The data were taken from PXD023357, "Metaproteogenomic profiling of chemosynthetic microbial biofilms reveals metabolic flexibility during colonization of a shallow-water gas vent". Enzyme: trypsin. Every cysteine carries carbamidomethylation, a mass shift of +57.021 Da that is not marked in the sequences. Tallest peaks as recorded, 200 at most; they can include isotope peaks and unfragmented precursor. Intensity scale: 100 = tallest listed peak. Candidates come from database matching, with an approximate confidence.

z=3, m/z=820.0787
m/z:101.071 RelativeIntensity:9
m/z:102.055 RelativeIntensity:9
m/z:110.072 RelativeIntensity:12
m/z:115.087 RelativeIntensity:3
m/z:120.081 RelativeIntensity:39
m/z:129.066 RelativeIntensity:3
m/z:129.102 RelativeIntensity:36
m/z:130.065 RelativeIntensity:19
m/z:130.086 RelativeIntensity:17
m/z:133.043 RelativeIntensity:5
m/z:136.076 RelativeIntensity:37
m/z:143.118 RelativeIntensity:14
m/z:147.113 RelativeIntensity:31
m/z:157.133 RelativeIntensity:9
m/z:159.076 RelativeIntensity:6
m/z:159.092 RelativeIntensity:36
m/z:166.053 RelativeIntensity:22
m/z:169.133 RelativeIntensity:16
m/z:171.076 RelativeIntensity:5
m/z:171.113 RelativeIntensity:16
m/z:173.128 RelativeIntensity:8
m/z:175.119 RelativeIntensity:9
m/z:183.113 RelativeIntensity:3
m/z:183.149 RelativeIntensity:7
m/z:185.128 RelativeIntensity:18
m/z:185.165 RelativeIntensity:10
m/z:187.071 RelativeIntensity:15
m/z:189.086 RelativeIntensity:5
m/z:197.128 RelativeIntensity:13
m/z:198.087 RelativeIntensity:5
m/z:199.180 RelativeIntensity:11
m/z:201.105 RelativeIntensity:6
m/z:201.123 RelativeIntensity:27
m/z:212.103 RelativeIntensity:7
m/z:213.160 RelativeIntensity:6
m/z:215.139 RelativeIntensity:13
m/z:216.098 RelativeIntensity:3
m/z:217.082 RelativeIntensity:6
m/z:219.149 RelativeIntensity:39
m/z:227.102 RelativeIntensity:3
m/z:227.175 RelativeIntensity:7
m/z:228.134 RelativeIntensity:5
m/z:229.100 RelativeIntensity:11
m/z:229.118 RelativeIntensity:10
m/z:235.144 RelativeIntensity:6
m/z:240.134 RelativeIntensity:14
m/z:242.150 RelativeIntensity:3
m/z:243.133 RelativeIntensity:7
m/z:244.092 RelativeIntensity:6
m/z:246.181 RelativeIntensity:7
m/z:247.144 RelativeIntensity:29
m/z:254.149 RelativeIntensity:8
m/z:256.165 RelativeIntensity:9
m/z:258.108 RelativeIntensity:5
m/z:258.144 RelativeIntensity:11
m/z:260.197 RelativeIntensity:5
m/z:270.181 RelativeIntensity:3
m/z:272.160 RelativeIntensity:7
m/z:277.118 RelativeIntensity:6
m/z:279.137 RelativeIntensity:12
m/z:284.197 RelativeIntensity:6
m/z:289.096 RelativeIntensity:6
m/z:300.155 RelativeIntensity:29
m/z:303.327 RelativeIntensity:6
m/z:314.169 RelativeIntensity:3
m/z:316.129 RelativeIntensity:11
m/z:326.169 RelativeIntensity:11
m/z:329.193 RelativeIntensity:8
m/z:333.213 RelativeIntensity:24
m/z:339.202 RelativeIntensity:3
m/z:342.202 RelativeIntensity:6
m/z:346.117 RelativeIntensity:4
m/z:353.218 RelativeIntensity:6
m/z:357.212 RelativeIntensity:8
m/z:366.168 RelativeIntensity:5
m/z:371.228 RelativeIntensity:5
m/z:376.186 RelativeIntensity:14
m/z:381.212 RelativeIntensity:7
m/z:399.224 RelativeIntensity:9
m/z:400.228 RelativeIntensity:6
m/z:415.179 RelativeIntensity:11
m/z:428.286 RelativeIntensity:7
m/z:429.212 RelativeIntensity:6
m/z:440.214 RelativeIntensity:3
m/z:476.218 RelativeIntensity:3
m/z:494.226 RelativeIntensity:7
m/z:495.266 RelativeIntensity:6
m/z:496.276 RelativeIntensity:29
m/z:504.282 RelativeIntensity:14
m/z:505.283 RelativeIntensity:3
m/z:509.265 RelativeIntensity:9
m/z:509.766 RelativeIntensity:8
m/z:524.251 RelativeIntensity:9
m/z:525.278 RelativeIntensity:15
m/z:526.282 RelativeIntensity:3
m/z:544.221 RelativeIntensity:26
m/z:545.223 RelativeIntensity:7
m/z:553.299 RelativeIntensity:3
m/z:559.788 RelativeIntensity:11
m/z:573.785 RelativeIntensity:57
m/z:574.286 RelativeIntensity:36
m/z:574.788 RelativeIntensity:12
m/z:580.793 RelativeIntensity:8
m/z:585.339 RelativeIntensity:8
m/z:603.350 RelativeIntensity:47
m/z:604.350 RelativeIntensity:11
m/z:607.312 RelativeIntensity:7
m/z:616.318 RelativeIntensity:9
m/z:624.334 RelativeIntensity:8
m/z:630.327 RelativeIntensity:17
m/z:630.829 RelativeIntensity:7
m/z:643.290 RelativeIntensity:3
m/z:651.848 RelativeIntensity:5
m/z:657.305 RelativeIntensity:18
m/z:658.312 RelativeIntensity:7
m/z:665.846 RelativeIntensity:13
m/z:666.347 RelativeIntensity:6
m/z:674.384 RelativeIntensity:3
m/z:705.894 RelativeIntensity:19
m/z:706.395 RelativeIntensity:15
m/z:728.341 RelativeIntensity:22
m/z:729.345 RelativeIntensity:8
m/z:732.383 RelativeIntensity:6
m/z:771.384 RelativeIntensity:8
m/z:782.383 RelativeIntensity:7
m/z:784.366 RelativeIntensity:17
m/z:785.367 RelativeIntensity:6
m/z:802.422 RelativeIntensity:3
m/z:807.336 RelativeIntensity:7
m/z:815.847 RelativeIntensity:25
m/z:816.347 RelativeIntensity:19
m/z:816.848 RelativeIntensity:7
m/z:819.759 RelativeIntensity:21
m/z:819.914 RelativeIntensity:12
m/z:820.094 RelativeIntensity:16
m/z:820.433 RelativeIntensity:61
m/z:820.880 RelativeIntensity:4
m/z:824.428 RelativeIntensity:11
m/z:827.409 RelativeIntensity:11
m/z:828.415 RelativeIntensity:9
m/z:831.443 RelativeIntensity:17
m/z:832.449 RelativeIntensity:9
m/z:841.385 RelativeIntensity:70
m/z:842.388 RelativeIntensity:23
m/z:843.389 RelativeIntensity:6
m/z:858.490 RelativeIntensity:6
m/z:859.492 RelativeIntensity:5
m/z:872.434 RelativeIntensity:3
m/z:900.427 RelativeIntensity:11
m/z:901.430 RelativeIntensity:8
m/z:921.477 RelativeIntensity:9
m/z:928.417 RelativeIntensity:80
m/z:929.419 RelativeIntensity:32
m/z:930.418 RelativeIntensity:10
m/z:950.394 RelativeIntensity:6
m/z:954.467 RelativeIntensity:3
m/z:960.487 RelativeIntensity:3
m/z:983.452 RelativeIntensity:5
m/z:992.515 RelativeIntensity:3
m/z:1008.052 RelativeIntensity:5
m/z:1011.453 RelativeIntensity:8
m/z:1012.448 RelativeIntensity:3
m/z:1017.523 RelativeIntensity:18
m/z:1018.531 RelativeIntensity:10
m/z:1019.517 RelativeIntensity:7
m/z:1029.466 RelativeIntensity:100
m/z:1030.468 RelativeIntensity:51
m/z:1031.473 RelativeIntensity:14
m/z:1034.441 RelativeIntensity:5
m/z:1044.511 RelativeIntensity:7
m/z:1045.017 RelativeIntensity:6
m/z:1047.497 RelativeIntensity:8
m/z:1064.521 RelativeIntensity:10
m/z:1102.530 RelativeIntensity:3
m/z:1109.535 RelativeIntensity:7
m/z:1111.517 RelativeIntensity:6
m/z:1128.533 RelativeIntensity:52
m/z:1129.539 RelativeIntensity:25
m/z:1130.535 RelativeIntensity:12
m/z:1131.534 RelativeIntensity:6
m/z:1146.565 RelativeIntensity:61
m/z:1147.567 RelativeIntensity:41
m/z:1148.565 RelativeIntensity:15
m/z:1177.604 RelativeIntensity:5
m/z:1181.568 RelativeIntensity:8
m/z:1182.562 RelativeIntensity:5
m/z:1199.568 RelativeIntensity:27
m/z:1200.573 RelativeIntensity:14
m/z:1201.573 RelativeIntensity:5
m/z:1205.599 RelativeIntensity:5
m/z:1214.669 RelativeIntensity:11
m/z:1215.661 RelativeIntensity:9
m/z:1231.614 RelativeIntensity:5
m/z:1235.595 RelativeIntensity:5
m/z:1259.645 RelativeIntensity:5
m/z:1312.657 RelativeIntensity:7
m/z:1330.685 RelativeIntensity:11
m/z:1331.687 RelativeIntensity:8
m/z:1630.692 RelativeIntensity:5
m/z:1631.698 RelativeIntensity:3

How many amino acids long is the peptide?
Length: 21 residues.

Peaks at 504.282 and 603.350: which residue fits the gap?
The gap equals 99.068 and corresponds to valine (V), which has a residue mass of 99.068.

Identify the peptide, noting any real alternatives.
VFEKVPMWELAVTSGCQYSVK
Confidence: confident
Competing matches: n/a

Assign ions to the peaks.
1029.466 -> y9, 928.417 -> y8, 841.385 -> y7, 1146.565 -> b9, 573.785 -> b9^2, 1128.533 -> y10, 1030.468 -> y9 M+1, 603.350 -> b5, 1147.567 -> b9 M+1, 219.149 -> a2, 120.081 -> imm. F, 136.076 -> imm. Y, 574.286 -> b9^2 M+1, 159.092 -> imm. W, 129.102 -> y1-H2O, 929.419 -> y8 M+1, 147.113 -> y1, 496.276 -> y4, 247.144 -> b2, 1199.568 -> y11, 201.123 -> int VT, 544.221 -> int PMWE, 1129.539 -> y10 M+1, 333.213 -> y3, 842.388 -> y7 M+1, 728.341 -> int PMWELA, 185.128 -> int LA, 1017.523 -> b8, 657.305 -> int PMWEL, 630.327 -> b10^2, 130.086 -> y1-NH3, 831.443 -> b7, 784.366 -> y6, 171.113 -> int AV, 169.133 -> int VP-CO, 1148.565 -> b9 M+2, 143.118 -> int AV-CO, 1031.473 -> y9 M+2, 1200.573 -> y11 M+1, 504.282 -> b4, 240.134 -> int EK-H2O, 376.186 -> b3, 665.846 -> b11^2, 197.128 -> int VP, 215.139 -> int EL-CO, 1130.535 -> y10 M+2, 574.788 -> b9^2 M+2, 604.350 -> b5 M+1, 229.100 -> int PM, 258.144 -> int EK, 415.179 -> int PMW, 1330.685 -> b11, 316.129 -> int WE, 1018.531 -> b8 M+1, 930.418 -> y8 M+2, 509.265 -> b8^2, 102.055 -> imm. E, 157.133 -> int LA-CO, 832.449 -> b7 M+1, 101.071 -> imm. Q, 173.128 -> int VT-CO, 585.339 -> b5-H2O, 254.149 -> int AVT-H2O, 729.345 -> int PMWELA M+1, 357.212 -> int EKV, 509.766 -> b8^2 M+1, 1331.687 -> b11 M+1, 1181.568 -> y11-H2O, 624.334 -> y5, 1011.453 -> y9-H2O, 630.829 -> b10^2 M+1, 246.181 -> y2, 1312.657 -> y12, 545.223 -> int PMWE M+1, 658.312 -> int PMWEL M+1, 243.133 -> int EL, 272.160 -> int AVT, 607.312 -> y5-NH3, 284.197 -> int LAV, 666.347 -> b11^2 M+1, 201.105 -> int PM-CO, 289.096 -> int CQ, 843.389 -> y7 M+2, 1131.534 -> y10 M+3, 277.118 -> int FE, 785.367 -> y6 M+1, 429.212 -> int WEL, 1111.517 -> y10-NH3, 1201.573 -> y11 M+2, 171.076 -> int TS-H2O, 1182.562 -> y11-H2O M+1, 133.043 -> imm. C(cam), 1259.645 -> b10, 189.086 -> int TS, 346.117 -> int GCQ, 314.169 -> int ELA, 183.113 -> int VT-H2O, 505.283 -> b4 M+1, 339.202 -> int EKV-H2O, 1012.448 -> y9-H2O M+1

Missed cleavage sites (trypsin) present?
Missed after K4; count 1.

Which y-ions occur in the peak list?
y1, y2, y3, y4, y5, y6, y7, y8, y9, y10, y11 and y12.